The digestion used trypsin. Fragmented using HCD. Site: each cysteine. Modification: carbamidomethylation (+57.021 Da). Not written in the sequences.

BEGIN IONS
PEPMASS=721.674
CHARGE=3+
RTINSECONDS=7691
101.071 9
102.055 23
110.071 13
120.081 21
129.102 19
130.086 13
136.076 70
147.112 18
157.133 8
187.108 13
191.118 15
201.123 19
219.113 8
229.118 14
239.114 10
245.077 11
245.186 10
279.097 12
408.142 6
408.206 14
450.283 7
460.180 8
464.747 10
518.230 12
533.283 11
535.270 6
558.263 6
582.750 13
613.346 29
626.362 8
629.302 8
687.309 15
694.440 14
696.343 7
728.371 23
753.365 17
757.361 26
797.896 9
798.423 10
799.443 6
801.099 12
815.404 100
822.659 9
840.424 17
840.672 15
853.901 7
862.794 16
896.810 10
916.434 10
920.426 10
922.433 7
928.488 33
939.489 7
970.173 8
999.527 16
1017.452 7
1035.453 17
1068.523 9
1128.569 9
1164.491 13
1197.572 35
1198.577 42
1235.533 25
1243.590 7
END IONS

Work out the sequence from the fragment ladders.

The precursor at m/z 721.674, charge 3+, has a neutral mass of 2162.000 Da.

y-ion series, C-terminus onward, starting at 19.018 (water plus a proton):
y1 147.112: +128.094 = K
y3 450.283: +303.171 = a gap consistent with F + R
y4 613.346: +163.063 = Y
y5 728.371: +115.025 = D
y6 815.404: +87.033 = S
y7 928.488: +113.084 = L/I
y8 999.527: +71.039 = A
y9 1128.569: +129.042 = E
y10 1243.590: +115.021 = D
Final y -> MH+: 919.42 = a stretch of undetermined residues

b ions read from the N-terminal end; the starting point is a proton (1.007):
b2 219.113: +218.106 = a gap consistent with A + F
b? 558.263: +339.150 = a stretch of undetermined residues
b? 629.302: +71.039 = A
b? 757.361: +128.059 = Q
b? 920.426: +163.065 = Y
b? 1035.453: +115.027 = D
b? 1164.491: +129.038 = E
b? 1235.533: +71.042 = A

Reading, N- to C-terminus: [gap 218.106][gap 339.150]AQYDEALSDY[gap 303.171]K (unresolved stretches are given as masses). L is written for L/I.

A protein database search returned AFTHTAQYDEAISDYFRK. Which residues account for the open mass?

AF weighs 218.106, for the gap of 218.106.
THT weighs 339.154, for the gap of 339.150.
FR weighs 303.170, for the gap of 303.171.
Calculated mass 2162.007 Da; observed 2162.000 Da.

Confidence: 0.99
Fragment annotation: 101.071 [immonium Q], 102.055 [immonium E], 110.071 [immonium H], 120.081 [immonium F], 129.102 [y_1-H2O], 130.086 [y_1-NH3], 136.076 [immonium Y], 147.112 [y_1], 191.118 [a_2], 201.123 [int. IS], 219.113 [b_2], 239.114 [int. TH], 245.077 [int. DE], 279.097 [int. YD], 408.142 [int. YDE], 408.206 [y_6(2+)], 450.283 [y_3], 464.747 [y_7(2+)], 518.230 [b_9(2+)], 558.263 [b_5], 582.750 [b_10(2+)], 613.346 [y_4], 629.302 [b_6], 728.371 [y_5], 757.361 [b_7], 815.404 [y_6], 853.901 [y_14(2+)], 920.426 [b_8], 922.433 [y_15(2+)], 928.488 [y_7], 999.527 [y_8], 1017.452 [b_9-H2O], 1035.453 [b_9], 1128.569 [y_9], 1164.491 [b_10], 1235.533 [b_11], 1243.590 [y_10]